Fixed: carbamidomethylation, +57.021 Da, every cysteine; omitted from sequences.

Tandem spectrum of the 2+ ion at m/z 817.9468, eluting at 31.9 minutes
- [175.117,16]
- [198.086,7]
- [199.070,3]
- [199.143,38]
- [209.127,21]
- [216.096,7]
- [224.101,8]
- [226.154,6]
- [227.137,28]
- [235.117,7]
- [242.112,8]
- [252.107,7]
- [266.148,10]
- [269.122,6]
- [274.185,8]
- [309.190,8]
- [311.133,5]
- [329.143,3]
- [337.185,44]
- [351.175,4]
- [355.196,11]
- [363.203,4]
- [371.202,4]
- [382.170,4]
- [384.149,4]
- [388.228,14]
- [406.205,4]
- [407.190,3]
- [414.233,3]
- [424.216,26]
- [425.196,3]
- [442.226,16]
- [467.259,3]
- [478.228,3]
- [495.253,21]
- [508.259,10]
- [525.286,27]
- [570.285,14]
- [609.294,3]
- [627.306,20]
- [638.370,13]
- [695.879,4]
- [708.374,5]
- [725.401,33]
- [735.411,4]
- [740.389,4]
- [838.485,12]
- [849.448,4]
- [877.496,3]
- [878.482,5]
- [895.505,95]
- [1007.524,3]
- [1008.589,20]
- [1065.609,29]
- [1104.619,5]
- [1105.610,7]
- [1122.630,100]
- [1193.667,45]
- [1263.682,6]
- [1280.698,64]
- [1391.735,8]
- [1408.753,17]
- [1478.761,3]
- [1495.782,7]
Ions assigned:
175.117	y1
274.185	y2
388.228	y3
525.286	y4
638.370	y5
725.401	y6
838.485	y7
895.505	y8
1008.589	y9
1065.609	y10
1122.630	y11
1193.667	y12
1280.698	y13
1408.753	y14
1495.782	y15
227.137	b2
355.196	b3
442.226	b4
570.285	b6
627.306	b7
740.389	b8
371.202	y3-NH3
508.259	y4-NH3
708.374	y6-NH3
877.496	y8-H2O
878.482	y8-NH3
1104.619	y11-H2O
1105.610	y11-NH3
1263.682	y13-NH3
1391.735	y14-NH3
695.879	y14-H2O++
1478.761	y15-NH3
209.127	b2-H2O
337.185	b3-H2O
424.216	b4-H2O
425.196	b4-NH3
495.253	b5-H2O
609.294	b7-H2O
199.143	a2
414.233	a4
198.086	internal-SQ-H2O
216.096	internal-SQ
252.107	internal-HN
351.175	internal-HNV
Peptide: (+26)-ISQSAGGIGLSIHNVR [good]
PTMs: an acetaldehyde adduct on the N-terminus
Calculated monoisotopic mass: 1633.8900 Da
Error: -6.7 ppm
Intensity explained: 89%
Backbone bonds with an ion: 15 of 15
Protein's organism: Flavobacterium johnsoniae
Neutral mass: 1633.879 Da
Order not shown by the fragments: none

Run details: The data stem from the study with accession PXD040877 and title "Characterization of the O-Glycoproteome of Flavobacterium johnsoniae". Organism of origin: Flavobacterium johnsoniae UW101. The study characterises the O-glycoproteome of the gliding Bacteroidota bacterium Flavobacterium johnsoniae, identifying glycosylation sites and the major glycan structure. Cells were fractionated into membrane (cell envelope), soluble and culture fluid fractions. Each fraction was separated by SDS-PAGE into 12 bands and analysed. Sample details: strain: UW101; material: soluble fraction; extract: SDS-PAGE gel bands, trypsin digest. Cleavage enzyme: trypsin. The experiment used Orbitrap Fusion Lumos as its mass spectrometer.